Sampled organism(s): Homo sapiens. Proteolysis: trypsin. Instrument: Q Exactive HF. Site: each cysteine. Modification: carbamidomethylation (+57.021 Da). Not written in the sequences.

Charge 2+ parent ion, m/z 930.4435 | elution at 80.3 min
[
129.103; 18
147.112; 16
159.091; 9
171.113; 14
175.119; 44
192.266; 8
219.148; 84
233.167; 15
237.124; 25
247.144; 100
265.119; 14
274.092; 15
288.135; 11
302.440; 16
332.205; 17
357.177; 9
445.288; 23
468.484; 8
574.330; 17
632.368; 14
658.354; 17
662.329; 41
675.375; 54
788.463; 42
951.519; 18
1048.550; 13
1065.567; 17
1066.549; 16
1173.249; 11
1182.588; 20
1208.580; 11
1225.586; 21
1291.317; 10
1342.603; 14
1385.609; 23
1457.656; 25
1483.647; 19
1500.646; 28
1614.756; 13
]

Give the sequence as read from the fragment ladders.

Precursor m/z 930.4435, charge 2+, neutral mass 1858.872 Da.

Beginning at water plus a proton (19.018), read the y ions from the C-terminus:
y1 175.119: +156.101 = R
y2 332.205: +157.086 = R(+0.98)
y3 445.288: +113.083 = L/I
y4 574.330: +129.042 = E
y5 675.375: +101.045 = T
y6 788.463: +113.088 = L/I
y7 951.519: +163.056 = Y
y8 1065.567: +114.048 = N
y9 1225.586: +160.019 = C(+57.02)
y10 1385.609: +160.023 = C(+57.02)
y11 1500.646: +115.037 = D
From the last y ion to the intact peptide (MH+): 359.23 = an unread stretch

So far the sequence reads [359.23]DCCNYLTELR[+0.9840]R, with masses in place of the unread parts. Leu and Ile weigh the same, so both are written L.

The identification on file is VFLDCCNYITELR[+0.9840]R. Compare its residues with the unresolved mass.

The gap of 359.23 is VFL, calculated 359.221.
Peptide mass: 1858.871 Da (calculated).

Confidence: highly likely, 90%
Assigned peaks: {"247.144": "b2", "219.148": "a2", "675.375": "y5", "175.119": "y1", "788.463": "y6", "1500.646": "y11", "1385.609": "y10", "445.288": "y3", "1225.586": "y9", "1483.647": "y11-NH3", "951.519": "y7", "574.330": "y4", "658.354": "y5-NH3", "1065.567": "y8", "332.205": "y2", "1048.550": "y8-NH3", "1208.580": "y9-NH3"}